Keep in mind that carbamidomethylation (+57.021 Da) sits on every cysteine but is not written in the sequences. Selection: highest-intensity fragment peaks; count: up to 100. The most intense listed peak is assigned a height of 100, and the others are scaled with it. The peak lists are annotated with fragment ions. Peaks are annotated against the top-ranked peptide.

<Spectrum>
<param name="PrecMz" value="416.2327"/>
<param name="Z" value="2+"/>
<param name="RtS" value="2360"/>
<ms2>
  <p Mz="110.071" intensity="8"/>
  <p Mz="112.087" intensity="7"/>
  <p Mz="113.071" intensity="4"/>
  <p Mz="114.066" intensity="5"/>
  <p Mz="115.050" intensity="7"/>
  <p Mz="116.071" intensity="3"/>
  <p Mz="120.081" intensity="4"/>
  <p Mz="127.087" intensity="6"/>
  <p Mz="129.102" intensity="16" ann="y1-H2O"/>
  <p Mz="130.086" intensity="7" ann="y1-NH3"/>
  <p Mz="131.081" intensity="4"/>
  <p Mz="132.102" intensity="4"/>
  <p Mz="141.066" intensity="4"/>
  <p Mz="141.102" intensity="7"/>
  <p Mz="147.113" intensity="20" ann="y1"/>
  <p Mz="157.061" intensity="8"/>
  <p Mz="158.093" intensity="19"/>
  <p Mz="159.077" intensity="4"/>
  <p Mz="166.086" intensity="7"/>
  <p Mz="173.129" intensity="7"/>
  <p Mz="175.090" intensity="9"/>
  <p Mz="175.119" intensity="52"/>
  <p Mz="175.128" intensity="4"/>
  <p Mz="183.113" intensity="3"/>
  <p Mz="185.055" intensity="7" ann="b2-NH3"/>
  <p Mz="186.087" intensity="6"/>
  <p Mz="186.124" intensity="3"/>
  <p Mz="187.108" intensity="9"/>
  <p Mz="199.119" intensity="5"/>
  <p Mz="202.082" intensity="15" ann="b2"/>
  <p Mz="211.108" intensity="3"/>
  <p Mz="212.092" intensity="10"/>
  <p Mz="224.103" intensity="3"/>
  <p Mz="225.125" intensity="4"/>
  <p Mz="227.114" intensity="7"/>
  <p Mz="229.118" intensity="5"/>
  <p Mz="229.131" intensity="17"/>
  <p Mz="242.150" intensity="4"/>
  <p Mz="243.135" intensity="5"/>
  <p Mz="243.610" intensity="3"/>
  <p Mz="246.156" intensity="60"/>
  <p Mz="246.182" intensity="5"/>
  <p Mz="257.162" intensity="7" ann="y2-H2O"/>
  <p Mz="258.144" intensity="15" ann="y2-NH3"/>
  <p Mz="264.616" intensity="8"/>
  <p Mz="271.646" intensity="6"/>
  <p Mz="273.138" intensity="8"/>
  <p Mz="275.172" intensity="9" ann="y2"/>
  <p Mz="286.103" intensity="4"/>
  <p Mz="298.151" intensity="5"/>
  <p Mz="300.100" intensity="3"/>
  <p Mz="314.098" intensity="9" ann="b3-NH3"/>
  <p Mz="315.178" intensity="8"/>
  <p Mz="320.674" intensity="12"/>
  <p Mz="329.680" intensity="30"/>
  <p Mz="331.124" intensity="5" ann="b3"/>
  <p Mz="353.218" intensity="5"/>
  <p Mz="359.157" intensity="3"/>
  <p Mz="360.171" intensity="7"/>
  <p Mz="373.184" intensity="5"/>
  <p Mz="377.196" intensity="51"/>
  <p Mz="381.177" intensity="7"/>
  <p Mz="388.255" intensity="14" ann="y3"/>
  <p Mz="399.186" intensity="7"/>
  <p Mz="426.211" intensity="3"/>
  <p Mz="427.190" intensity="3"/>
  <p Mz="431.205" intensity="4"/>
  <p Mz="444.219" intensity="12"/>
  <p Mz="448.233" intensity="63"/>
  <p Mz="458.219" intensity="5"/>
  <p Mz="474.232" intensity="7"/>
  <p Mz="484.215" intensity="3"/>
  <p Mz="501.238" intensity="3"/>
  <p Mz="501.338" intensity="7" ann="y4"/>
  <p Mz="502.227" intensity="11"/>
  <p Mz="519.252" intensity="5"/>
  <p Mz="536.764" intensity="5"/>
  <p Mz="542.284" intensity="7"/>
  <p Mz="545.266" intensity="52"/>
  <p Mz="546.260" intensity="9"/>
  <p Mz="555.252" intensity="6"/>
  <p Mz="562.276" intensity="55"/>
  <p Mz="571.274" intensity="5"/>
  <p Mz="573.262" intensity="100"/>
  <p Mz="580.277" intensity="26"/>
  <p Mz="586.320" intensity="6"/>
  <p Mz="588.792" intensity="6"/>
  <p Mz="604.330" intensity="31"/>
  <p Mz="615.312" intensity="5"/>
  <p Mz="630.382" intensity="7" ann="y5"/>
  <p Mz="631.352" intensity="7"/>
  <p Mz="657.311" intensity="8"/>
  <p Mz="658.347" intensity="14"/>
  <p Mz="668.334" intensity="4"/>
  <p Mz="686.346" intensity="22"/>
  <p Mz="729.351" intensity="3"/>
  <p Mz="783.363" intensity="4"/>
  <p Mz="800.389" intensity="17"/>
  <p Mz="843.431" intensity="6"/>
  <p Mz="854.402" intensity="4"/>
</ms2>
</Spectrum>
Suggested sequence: SNELLQK (80%)
Measured neutral mass: 830.451 Da

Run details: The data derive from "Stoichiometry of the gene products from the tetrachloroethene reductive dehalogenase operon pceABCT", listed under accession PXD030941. Source species: Dehalobacter restrictus. Enzymatic digestion was performed using trypsin. Instrument: Orbitrap Exploris 480 (fragmentation by HCD).